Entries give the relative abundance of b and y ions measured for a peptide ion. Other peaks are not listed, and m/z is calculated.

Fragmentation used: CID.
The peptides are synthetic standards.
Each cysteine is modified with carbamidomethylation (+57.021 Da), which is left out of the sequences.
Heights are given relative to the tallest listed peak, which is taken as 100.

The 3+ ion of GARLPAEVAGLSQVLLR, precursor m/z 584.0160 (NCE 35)
175.119 6 y1
288.203 39 y2
358.227 2 y6++
398.251 11 b4
401.287 15 y3
414.769 1 y7++
433.248 21 b9++
443.279 2 y8++
461.759 12 b10++
478.798 3 y9++
500.355 9 y4
518.301 36 b11++
528.332 2 y10++
561.817 13 b12++
625.846 9 b13++
628.414 9 y5
675.380 33 b14++
676.898 3 y13++
695.383 3 b7
715.446 20 y6
731.922 100 b15++
733.440 17 y14++
788.464 56 b16++
794.452 3 b8
828.530 3 y7
865.489 3 b9
885.552 12 y8
922.510 3 b10
956.589 2 y9

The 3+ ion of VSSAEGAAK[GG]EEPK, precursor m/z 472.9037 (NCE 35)
187.108 7 b2
244.166 6 y2
373.208 4 y3
408.217 4 y6++
443.735 2 y7++
502.251 4 y4
536.767 3 y9++
572.286 8 y10++
587.273 2 b11++
602.278 1 b7
615.802 100 y11++
659.318 39 y12++
744.389 2 y5
815.426 2 y6
943.484 1 y8

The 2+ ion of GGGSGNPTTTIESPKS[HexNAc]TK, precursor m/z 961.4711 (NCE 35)
430.168 18 b6
527.221 7 b7
538.272 3 y3
628.269 16 b8
647.840 80 y10++
698.364 3 y11++
729.316 11 b9
746.891 8 y12++
803.912 8 y13++
830.364 22 b10
832.423 2 y14++
837.894 15 b16++
850.452 100 y6
875.939 6 y15++
904.450 13 y16++
943.448 88 b11
1072.491 63 b12
1092.578 13 y8
1159.523 29 b13
1193.626 3 y9
1384.670 12 b15
1395.721 5 y11
1492.774 81 y12
1674.782 2 b16

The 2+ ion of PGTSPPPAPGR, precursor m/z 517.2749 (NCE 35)
155.081 2 b2
175.119 1 y1
256.129 6 b3
297.672 8 y6++
329.193 10 y3
343.161 21 b4
346.198 32 y7++
389.714 2 y8++
400.230 1 y4
440.214 7 b5
497.283 8 y5
594.336 25 y6
691.389 100 y7
705.357 7 b8
778.421 13 y8
859.431 2 b10
879.468 5 y9
936.490 4 y10

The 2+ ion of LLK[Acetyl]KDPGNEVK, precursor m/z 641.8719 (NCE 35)
227.175 9 b2
246.181 15 y2
369.231 1 b6++
375.224 3 y3
379.688 9 y7++
397.281 100 b3
397.742 71 b7++
443.735 1 y8++
454.764 3 b8++
489.267 6 y4
519.285 16 b9++
525.376 19 b4
528.788 68 y9++
546.288 10 y5
568.819 8 b10++
585.330 19 y10++
643.341 3 y6
758.368 51 y7
794.477 3 b7
886.463 61 y8
908.520 3 b8
1037.563 23 b9
1056.568 18 y9
1136.631 13 b10